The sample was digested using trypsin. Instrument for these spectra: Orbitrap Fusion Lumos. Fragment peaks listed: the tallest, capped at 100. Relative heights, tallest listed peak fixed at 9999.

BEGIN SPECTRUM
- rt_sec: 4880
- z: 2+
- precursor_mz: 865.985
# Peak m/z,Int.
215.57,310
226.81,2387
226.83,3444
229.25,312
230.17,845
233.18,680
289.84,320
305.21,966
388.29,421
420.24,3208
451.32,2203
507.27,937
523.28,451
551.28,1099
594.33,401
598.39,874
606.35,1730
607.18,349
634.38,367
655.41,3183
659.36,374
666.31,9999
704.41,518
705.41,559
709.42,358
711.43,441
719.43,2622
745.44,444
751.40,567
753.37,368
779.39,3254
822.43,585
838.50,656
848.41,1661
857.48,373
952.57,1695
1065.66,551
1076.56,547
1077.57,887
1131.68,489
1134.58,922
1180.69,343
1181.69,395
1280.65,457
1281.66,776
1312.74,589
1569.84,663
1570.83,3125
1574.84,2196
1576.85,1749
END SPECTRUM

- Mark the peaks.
  451.32 y1 +K[TMTpro], 598.39 y2 +F, 655.41 y3 +G, 952.57 y6 +SPL, 1065.66 y7 +I, 1180.69 y8 +D, 420.24 b1 +[TMTpro]-D, 551.28 b2 +M, 666.31 b3 +D, 779.39 b4 +I, 1076.56 b7 +SPL, 1280.65 b9 +GF, 848.41 b5-H2O, 523.28 a2, 751.40 a4, 857.48 parent-NH3²⁺, 305.21 cleaved tag, 1181.69 y8 13C

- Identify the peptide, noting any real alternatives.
  [TMTpro]-DMDISPLGFK[TMTpro] (confidence 99%)

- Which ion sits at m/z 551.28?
  m/z 551.28 is b2: the first 2 residues (DM), charge 1+.